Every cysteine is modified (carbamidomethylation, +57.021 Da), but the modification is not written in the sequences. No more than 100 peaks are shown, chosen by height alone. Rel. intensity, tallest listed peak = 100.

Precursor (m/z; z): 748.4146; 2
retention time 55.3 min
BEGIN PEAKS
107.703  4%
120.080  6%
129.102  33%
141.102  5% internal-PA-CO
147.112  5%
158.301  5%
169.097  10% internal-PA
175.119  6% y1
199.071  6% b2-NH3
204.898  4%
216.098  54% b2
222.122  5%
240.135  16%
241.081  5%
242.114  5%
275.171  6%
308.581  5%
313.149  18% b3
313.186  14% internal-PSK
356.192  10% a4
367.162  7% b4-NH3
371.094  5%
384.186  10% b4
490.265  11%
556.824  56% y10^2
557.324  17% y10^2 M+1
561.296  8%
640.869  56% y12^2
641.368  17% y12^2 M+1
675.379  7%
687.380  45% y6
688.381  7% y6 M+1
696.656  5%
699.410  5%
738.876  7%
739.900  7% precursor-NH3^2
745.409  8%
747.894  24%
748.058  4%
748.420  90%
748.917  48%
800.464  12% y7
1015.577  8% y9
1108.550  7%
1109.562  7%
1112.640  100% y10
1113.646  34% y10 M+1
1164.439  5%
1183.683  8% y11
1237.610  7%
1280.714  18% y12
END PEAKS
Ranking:
#1 TNPAPSKLPINSTR (very high, 99%)
Elemental formula: C64H110N20O21 | Calculated mass: 1494.8154 Da | Error: -0.5 ppm | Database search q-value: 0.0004 | Species: Homo sapiens | Neutral mass: 1494.815 Da | Termini: one end was not made by the enzyme | Stretches of unproven order: T1-N2, S6-K7, P9-T13

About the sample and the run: The study covers Homo sapiens and Mus musculus. Protein digestion was performed with trypsin. The instrument used was Q Exactive.